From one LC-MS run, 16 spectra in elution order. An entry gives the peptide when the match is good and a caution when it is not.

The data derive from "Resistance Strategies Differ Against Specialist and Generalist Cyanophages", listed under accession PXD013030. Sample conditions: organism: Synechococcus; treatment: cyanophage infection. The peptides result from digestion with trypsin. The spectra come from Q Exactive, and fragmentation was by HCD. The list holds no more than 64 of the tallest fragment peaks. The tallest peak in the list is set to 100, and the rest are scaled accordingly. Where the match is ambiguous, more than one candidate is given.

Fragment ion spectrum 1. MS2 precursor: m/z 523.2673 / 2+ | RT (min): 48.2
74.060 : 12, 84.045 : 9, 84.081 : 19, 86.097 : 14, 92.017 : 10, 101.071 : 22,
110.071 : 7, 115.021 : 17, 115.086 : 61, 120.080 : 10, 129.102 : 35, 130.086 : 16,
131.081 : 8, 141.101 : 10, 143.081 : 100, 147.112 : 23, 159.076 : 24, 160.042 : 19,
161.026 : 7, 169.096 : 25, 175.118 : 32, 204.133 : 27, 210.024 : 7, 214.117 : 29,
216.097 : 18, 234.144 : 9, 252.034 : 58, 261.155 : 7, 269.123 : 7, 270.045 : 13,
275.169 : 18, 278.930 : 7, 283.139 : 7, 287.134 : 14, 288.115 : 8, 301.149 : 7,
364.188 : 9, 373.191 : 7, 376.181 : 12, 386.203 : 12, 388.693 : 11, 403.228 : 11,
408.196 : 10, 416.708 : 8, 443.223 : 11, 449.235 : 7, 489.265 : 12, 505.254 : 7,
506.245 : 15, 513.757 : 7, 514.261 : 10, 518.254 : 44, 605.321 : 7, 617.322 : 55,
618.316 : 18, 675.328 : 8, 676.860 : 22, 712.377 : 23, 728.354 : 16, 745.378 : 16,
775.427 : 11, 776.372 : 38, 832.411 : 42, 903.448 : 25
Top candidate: no confident match

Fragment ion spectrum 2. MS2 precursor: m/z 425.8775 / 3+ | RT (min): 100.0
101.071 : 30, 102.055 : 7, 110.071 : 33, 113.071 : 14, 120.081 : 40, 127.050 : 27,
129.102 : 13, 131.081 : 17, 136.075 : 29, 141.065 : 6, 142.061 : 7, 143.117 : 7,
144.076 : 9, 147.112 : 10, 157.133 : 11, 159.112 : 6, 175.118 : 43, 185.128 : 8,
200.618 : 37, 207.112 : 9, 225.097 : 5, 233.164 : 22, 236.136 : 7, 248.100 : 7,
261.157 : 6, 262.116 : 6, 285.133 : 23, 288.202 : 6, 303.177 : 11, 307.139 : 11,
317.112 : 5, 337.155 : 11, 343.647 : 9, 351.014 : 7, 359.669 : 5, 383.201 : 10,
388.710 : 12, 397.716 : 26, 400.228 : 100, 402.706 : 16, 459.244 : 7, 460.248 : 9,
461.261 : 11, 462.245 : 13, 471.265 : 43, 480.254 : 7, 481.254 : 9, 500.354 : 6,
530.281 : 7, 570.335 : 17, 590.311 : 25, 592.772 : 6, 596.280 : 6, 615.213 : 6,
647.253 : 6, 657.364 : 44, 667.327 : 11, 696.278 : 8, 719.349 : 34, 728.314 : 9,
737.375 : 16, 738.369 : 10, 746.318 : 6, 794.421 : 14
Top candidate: (cam)-NYFHSVAPQR
Confidence: 0.65
Fragment matches:
imm(Q)	101.071
imm(H)	110.071
imm(F)	120.081
imm(Y)	136.075
a1+	144.076
y1+	175.118
y3++	200.618
internal-HS	225.097
y4++	236.136
internal-FH	285.133
y2+	303.177
a2+	307.139
y3-NH3+	383.201
y7-H2O++	388.710
y7++	397.716
y3+	400.228
y8-H2O++	462.245
y4+	471.265
y5+	570.335
y6+	657.364
y7+	794.421

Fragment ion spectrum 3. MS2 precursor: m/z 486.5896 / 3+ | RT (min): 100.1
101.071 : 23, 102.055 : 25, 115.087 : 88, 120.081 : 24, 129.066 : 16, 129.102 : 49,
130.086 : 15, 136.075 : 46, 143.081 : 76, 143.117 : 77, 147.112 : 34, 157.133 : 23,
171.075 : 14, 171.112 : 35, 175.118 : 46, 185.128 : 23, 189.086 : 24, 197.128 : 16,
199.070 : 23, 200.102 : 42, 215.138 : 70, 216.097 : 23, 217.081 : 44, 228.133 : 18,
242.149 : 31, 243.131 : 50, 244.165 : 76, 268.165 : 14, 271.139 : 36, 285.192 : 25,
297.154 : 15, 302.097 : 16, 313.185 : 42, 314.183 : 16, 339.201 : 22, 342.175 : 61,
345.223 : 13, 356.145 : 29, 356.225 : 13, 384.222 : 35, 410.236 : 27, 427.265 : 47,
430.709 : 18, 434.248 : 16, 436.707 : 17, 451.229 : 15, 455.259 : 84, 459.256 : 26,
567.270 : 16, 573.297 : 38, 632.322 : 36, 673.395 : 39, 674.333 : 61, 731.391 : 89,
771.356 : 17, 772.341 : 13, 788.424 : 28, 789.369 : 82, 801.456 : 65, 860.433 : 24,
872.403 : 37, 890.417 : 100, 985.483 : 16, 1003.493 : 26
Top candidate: AAAGALITN(deam)TNSQPK
Confidence: 0.98
Mods: deamidation on N9 | Calculated mass: 1456.7522 Da | Order not shown by the fragments: A3-G4, N9-T10, S12-Q13
Fragment matches:
imm(Q)	101.071
a2+	115.087
y1-H2O+	129.102
y1-NH3+	130.086
b2+	143.081
y1+	147.112
internal-AAG	200.102
internal-GAL	242.149
y2+	244.165
b4+	271.139
internal-AGAL	313.185
a5+	314.183
b5+	342.175
a6+	427.265
y8-H2O++	436.707
b6+	455.259
y4+	459.256
y5+	573.297
y7-H2O+	771.356
y7-NH3+	772.341
y7+	789.369
y8-H2O+	872.403
y8+	890.417
y9-H2O+	985.483
y9+	1003.493

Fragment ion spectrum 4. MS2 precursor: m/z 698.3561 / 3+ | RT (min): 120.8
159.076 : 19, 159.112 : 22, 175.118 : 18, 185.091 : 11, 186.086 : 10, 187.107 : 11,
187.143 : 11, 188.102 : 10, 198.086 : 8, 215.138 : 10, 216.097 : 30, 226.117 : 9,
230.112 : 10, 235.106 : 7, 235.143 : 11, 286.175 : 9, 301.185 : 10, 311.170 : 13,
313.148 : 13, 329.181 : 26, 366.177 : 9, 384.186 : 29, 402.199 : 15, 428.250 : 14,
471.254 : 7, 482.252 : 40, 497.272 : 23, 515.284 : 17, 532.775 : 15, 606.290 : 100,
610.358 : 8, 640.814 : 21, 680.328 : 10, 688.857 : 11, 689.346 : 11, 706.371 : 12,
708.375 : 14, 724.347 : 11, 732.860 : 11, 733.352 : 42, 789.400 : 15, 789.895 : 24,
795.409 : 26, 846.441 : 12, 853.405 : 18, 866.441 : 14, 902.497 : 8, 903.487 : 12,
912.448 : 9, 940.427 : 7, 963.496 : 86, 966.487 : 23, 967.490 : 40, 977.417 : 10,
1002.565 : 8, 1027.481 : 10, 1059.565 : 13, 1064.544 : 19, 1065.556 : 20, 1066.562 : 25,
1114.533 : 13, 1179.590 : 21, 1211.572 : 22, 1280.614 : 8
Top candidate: SAATALIGQTNTPASGGAK(cm)YR
Confidence: 0.35
Fragment matches:
b2+	159.076
y1+	175.118
internal-GGA	186.086
internal-ASG-H2O	198.086
internal-ASG	216.097
b3+	230.112
internal-TAL	286.175
b4-H2O+	313.148
b5-H2O+	384.186
b5+	402.199
b6-H2O+	497.272
b6+	515.284
b7-H2O+	610.358
y12++	640.814
y14-H2O++	724.347
y14++	733.352
y15++	789.895
y16++	846.441
y11+	1179.590
y12+	1280.614

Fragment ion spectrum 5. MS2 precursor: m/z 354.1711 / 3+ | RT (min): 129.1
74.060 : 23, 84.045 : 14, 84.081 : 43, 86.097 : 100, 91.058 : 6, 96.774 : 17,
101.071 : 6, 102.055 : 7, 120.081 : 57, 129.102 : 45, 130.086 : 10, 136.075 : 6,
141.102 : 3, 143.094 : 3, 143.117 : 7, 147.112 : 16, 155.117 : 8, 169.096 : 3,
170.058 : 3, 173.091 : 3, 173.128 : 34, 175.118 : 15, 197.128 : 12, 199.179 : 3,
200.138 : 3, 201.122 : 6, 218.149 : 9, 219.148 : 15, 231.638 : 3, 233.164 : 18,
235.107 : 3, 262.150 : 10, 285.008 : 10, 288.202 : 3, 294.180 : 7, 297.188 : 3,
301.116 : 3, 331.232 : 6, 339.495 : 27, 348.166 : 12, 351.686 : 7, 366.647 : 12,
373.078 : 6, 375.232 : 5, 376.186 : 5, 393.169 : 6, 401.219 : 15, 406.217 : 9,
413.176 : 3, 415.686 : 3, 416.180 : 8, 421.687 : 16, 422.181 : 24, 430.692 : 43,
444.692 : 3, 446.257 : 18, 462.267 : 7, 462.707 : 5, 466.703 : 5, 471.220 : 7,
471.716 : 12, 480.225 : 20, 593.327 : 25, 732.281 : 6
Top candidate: none found

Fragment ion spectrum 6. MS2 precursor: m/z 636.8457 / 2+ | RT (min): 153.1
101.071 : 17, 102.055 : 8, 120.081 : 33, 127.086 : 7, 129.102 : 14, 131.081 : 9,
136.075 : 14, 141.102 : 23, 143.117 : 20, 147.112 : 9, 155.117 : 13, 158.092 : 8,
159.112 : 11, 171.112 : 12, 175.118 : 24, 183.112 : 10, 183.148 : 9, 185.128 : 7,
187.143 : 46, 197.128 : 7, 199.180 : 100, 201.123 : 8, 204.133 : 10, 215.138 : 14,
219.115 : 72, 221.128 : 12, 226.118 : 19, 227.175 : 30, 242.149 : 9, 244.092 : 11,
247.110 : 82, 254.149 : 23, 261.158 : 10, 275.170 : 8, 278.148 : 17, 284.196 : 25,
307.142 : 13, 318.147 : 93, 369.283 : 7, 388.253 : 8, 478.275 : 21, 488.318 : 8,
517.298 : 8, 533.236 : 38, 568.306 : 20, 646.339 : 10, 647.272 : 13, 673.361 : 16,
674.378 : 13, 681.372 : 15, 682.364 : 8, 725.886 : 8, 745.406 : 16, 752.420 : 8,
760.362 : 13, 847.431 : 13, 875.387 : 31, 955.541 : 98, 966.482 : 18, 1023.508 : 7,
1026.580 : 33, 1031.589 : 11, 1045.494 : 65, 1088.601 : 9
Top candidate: no reliable match

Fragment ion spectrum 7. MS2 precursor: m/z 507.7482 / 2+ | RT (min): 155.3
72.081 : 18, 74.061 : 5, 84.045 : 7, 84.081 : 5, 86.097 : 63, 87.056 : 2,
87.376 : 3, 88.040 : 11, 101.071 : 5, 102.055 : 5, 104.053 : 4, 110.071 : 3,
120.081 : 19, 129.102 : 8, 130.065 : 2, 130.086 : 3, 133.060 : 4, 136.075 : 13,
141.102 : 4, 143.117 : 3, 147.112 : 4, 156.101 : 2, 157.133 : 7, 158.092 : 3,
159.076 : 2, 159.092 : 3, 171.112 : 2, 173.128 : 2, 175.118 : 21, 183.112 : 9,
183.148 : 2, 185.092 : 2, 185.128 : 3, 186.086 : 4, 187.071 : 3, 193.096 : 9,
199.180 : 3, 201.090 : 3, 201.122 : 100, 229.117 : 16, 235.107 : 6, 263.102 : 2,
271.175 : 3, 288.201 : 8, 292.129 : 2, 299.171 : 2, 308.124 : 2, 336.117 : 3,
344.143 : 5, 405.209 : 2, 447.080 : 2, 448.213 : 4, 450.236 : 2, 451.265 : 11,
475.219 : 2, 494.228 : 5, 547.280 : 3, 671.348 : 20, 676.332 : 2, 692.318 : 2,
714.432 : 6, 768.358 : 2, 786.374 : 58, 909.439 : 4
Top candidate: no confident match

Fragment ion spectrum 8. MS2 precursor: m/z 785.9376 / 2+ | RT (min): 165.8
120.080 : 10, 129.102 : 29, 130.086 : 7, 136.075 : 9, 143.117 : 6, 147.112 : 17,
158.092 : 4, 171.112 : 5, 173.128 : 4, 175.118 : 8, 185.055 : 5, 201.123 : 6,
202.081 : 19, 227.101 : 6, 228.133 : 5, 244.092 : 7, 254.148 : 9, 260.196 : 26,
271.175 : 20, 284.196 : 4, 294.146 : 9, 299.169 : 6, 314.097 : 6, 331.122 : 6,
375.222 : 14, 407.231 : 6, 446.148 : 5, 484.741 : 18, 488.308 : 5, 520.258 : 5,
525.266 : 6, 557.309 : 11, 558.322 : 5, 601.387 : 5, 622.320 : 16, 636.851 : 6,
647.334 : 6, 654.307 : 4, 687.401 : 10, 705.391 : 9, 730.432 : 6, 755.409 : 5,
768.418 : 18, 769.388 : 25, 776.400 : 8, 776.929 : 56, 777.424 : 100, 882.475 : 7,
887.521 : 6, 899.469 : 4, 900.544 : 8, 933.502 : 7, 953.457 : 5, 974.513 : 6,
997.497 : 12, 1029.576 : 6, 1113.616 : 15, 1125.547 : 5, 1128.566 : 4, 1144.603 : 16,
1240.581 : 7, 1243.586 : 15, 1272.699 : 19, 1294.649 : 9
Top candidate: (cam)-QIKDEGIELIDLK
Confidence: 0.55
Fragment matches:
y1-H2O+	129.102
y1-NH3+	130.086
internal-GI-CO	143.117
y1+	147.112
a1+	158.092
internal-GI	171.112
y2+	260.196
a2+	271.175
b2+	299.169
y3+	375.222
y4+	488.308
b4-NH3+	525.266
y5+	601.387
y11++	636.851
b11-H2O++	647.334
b5-NH3+	654.307
y6+	730.432
parent-H2O++	776.929
parent-NH3++	777.424
y8+	900.544
b8-NH3+	953.457
y9+	1029.576
y10+	1144.603
y11+	1272.699
b11-NH3+	1294.649

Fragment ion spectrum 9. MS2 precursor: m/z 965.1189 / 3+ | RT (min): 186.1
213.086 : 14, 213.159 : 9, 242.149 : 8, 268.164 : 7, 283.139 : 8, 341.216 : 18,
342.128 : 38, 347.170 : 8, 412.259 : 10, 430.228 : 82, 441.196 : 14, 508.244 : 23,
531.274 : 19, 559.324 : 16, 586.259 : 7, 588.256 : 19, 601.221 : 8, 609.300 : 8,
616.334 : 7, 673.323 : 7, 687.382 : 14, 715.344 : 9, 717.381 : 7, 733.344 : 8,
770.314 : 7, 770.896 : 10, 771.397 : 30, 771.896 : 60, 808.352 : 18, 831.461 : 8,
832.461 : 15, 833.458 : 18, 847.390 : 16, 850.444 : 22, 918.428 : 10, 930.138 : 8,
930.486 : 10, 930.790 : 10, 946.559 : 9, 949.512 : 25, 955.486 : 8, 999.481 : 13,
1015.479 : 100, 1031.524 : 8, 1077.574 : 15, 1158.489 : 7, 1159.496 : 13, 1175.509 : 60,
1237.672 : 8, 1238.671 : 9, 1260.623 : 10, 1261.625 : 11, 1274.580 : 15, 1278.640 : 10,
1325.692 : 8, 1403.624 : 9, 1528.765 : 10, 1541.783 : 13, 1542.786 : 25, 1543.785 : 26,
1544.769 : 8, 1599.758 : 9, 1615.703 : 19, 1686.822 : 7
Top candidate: VLQAFQYVQSNPDEVC(cam)PANW(ox)TPGEK
Confidence: 0.90
Mods: carbamidomethylation on C16 and oxidation on W20 | Calculated mass: 2892.3389 Da | Order not shown by the fragments: V1-L2, S10-N11, P12-D13, P22-K25
Fragment matches:
internal-PD	213.086
b2+	213.159
internal-LQ	242.149
internal-PAN	283.139
b3+	341.216
internal-PDE	342.128
internal-QAF	347.170
b4+	412.259
y4+	430.228
internal-PDEV	441.196
y9++	508.244
y5+	531.274
b5+	559.324
internal-PANW(ox)T	586.259
y10++	588.256
b6+	687.382
y6-H2O+	715.344
y6+	733.344
y14++	808.352
y7+	847.390
b7+	850.444
y8+	918.428
b8+	949.512
y9+	1015.479
b9+	1077.574
y10-NH3+	1158.489
y20-NH3++	1159.496
y10+	1175.509
b11-H2O+	1260.623
b11-NH3+	1261.625
y11+	1274.580
b11+	1278.640
y12+	1403.624
y14+	1615.703

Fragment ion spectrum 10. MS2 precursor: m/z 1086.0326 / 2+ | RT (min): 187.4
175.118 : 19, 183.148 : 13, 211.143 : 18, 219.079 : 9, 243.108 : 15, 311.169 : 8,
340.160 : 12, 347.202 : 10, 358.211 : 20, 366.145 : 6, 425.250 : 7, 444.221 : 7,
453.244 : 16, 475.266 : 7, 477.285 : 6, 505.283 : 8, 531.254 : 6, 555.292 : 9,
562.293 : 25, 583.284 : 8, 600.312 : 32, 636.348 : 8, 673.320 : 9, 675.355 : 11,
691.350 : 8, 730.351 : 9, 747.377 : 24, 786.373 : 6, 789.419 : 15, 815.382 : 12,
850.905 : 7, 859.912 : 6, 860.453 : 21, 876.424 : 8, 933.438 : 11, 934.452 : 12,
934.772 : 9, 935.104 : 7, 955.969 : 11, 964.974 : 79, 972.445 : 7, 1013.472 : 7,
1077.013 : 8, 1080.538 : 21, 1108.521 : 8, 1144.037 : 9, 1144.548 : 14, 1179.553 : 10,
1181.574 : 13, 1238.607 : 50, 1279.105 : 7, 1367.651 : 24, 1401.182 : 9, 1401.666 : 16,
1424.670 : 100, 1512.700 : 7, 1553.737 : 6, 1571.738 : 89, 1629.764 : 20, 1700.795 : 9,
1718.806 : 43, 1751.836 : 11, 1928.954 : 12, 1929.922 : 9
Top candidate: unknown

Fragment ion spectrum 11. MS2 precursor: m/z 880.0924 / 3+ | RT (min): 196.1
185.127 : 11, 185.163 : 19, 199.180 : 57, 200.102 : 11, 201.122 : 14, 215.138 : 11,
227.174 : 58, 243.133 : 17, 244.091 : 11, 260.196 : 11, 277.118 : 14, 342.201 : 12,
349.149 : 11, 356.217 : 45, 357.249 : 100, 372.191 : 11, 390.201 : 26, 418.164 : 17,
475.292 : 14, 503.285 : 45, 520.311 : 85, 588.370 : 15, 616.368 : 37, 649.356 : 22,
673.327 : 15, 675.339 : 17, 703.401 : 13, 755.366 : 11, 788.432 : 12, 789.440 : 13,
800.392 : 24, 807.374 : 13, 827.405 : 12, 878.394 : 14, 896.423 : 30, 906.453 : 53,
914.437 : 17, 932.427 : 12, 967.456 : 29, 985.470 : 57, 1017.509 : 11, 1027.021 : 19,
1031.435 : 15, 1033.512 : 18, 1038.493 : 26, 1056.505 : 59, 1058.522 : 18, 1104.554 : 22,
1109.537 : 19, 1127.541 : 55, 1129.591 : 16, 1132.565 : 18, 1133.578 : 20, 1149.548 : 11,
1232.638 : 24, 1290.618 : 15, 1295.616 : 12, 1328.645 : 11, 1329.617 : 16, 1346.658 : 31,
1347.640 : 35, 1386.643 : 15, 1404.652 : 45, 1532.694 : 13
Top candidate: LLEFLSSDQAQGGYAAANH(ox)EYPLK
Confidence: 0.70
Fragment matches:
a2+	199.180
internal-QA	200.102
internal-LS	201.122
internal-LE-CO	215.138
b2+	227.174
internal-LE	243.133
internal-DQ	244.091
y2+	260.196
internal-EF	277.118
internal-GGYA	349.149
b3+	356.217
y3+	357.249
internal-LEF-H2O	372.191
internal-LEF	390.201
a4+	475.292
b4+	503.285
y4+	520.311
a5+	588.370
b5+	616.368
y5+	649.356
b6+	703.401
b9+	1033.512
y9+	1058.522
b10+	1104.554
b13-H2O+	1328.645
b13-NH3+	1329.617
b13+	1346.658

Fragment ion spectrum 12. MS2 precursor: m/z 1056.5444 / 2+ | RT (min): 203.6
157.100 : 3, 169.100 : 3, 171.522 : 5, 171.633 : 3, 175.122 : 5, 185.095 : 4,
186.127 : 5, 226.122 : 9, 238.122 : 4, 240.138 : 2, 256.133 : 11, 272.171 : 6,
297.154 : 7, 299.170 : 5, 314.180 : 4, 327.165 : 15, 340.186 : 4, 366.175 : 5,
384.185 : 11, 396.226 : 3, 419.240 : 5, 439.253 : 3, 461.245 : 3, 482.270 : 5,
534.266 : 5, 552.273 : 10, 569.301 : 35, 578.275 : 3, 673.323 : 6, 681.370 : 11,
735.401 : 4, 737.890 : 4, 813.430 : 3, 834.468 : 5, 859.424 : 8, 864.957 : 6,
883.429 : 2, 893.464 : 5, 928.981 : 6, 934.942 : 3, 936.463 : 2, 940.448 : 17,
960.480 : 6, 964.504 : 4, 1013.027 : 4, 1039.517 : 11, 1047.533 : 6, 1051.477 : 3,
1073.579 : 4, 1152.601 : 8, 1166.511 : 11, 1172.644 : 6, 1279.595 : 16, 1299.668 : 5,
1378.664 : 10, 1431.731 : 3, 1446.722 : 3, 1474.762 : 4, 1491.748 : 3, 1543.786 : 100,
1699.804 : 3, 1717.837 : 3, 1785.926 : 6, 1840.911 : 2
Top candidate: SPAAGK(cam)PFFLVGSDYVFPR
Confidence: 0.90
Mods: carbamidomethylation on K6 | Calculated mass: 2111.0840 Da | Order not shown by the fragments: S13-D14, Y15-V16
Fragment matches:
a2+	157.100
y1+	175.122
b3-H2O+	238.122
b3+	256.133
y2+	272.171
internal-PAAG	297.154
a4+	299.170
internal-AGK(cam)	314.180
b4+	327.165
b5-H2O+	366.175
b5+	384.185
y3+	419.240
internal-PAAGK(cam)	482.270
b6-NH3+	552.273
b6+	569.301
y5+	681.370
b8+	813.430
y14++	864.957
y7+	883.429
y15++	893.464
y16++	928.981
y8+	940.448
b9+	960.480
y17++	964.504
y18++	1013.027
y9+	1039.517
parent-H2O++	1047.533
b10+	1073.579
y10+	1152.601
b11+	1172.644
y11+	1299.668
b14+	1431.731
y12+	1446.722
y13+	1543.786
y15+	1785.926
b17+	1840.911

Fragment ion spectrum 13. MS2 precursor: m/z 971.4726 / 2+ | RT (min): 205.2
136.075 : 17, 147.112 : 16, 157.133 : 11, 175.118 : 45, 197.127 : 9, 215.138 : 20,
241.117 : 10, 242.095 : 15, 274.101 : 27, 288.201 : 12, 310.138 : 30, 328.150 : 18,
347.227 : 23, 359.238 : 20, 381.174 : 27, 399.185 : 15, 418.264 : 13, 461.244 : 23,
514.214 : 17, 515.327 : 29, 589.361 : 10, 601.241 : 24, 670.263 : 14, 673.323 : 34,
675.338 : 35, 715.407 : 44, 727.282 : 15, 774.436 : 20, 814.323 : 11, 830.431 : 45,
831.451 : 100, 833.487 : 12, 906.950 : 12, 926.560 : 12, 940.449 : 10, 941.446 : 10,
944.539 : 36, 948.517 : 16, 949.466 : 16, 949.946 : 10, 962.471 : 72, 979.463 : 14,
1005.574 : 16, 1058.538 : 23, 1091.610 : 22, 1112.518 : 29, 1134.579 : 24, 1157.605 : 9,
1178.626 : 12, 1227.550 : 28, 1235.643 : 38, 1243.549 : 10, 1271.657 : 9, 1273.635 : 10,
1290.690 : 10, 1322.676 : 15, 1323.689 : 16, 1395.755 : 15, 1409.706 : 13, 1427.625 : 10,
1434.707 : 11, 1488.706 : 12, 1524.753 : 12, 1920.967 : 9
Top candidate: EIATAYNVLDDAEGVALR, carrying a sodium ion in place of a proton (+21.982 Da) at an undetermined site
Confidence: 0.90
Fragment matches:
imm(Y)	136.075
y1+	175.118
y2+	288.201
y3+	359.238
y5+	515.327
y7+	715.407
y8+	830.431
parent-H2O++	962.471
y10+	1058.538
b10+	1112.518
y11+	1157.605
b11+	1227.550
y12+	1271.657
b13+	1427.625
y13+	1434.707

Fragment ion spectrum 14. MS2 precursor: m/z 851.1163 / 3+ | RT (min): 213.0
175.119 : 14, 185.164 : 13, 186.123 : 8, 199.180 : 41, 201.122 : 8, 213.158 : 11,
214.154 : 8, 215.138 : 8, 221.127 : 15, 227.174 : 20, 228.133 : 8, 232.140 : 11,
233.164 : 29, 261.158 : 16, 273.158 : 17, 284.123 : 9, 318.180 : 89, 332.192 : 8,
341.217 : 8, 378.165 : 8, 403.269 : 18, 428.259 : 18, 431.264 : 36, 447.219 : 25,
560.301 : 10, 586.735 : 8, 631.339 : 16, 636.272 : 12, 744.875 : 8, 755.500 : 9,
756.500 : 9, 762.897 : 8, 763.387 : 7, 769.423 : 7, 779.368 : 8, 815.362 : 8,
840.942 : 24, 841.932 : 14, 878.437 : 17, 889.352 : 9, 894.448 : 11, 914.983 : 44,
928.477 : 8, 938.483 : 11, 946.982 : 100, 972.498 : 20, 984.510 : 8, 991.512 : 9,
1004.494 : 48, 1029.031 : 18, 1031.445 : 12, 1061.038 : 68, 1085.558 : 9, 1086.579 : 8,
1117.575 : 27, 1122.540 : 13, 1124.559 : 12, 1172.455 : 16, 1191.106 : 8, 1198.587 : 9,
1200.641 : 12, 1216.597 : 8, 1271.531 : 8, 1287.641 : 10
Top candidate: GLFIIDPDGVIM(ox)H(cam)STINNLPVGR
Confidence: 0.70
Fragment matches:
y1+	175.119
internal-VI-CO	185.164
internal-II-CO	199.180
internal-VI	213.158
internal-TI	215.138
internal-II	227.174
internal-IN	228.133
y2+	232.140
internal-LF-CO	233.164
internal-LF	261.158
b3+	318.180
a4+	403.269
y4+	428.259
b4+	431.264
y13++	762.897
y7+	769.423
y15++	840.942
y17-CH4SO++	914.983
b9+	928.477
y17++	946.982
y18-CH4SO++	972.498
y18++	1004.494
y19-CH4SO++	1029.031
y19++	1061.038
y20++	1117.575
y21++	1191.106

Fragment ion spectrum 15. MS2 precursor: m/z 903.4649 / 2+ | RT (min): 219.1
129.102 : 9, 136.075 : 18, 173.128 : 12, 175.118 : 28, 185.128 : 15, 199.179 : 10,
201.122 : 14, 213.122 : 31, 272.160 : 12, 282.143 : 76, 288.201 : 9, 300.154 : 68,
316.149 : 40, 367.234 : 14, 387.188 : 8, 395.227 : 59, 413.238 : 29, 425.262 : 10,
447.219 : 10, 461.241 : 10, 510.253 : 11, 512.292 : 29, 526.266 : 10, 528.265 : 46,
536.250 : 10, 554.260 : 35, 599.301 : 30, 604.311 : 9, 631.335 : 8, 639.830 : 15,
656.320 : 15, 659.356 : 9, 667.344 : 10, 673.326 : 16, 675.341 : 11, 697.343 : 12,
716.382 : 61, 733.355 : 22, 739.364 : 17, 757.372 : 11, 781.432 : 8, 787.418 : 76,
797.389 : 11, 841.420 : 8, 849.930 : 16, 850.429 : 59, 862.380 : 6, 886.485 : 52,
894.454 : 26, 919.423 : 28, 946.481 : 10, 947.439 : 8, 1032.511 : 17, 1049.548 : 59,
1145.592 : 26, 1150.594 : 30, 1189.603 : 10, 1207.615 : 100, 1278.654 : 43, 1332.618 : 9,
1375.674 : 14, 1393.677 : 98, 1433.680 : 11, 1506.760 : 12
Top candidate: (fo)-ALSIDAGTYVAGFSHLR
Confidence: 0.85
Mods: formylation on the N-terminus | Calculated mass: 1804.9108 Da | Order not shown by the fragments: A1-L2
Fragment matches:
imm(Y)	136.075
internal-LS-CO	173.128
y1+	175.118
a2+	185.128
internal-LS	201.122
b2+	213.122
a3+	272.160
b3-H2O+	282.143
y2+	288.201
b3+	300.154
internal-SID	316.149
internal-SIDA	387.188
b4-H2O+	395.227
b4+	413.238
y3+	425.262
b5-H2O+	510.253
y4+	512.292
b5+	528.265
b6+	599.301
y11++	604.311
y12++	639.830
b7+	656.320
y5+	659.356
y13++	697.343
y6+	716.382
b8-H2O+	739.364
b8+	757.372
y7+	787.418
y8+	886.485
parent-H2O++	894.454
y9+	1049.548
y10+	1150.594
y11-H2O+	1189.603
y11+	1207.615
y12+	1278.654
y13-H2O+	1375.674
y13+	1393.677
y14+	1506.760

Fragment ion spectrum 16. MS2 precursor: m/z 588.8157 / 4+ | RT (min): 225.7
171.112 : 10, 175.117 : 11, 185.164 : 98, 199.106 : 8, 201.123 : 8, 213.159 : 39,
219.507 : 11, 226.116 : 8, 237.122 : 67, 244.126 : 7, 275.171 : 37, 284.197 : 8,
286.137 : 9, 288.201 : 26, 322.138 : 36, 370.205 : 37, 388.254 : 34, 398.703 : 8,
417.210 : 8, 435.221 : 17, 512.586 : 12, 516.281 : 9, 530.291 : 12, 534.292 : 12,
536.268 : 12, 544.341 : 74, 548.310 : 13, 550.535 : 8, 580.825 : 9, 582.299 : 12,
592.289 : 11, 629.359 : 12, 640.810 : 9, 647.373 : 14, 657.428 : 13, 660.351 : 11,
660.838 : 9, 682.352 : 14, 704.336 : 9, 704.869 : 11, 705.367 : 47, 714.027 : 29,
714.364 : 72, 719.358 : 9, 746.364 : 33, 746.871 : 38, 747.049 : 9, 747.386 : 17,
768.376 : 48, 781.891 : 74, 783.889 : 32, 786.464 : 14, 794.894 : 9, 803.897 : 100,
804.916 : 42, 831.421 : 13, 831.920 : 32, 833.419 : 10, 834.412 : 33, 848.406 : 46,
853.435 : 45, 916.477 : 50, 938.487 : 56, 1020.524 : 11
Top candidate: LVTYGIVAGDVTPIEEIGVIGAK with a potassium ion in place of a proton (+37.956 Da) (unlocalised)
Confidence: 0.90
Fragment matches:
a2+	185.164
y2-NH3+	201.123
b2+	213.159
y3+	275.171
internal-IVA	284.197
internal-TYG	322.138
y4+	388.254
internal-TYGI	435.221
b5-H2O+	516.281
b5+	534.292
y6+	544.341
y11++	582.299
b6-H2O+	629.359
b6+	647.373
y7+	657.428
y13++	682.352
y15++	768.376
y8+	786.464
y16-H2O++	794.894
y16++	803.897
y17++	853.435
y19++	938.487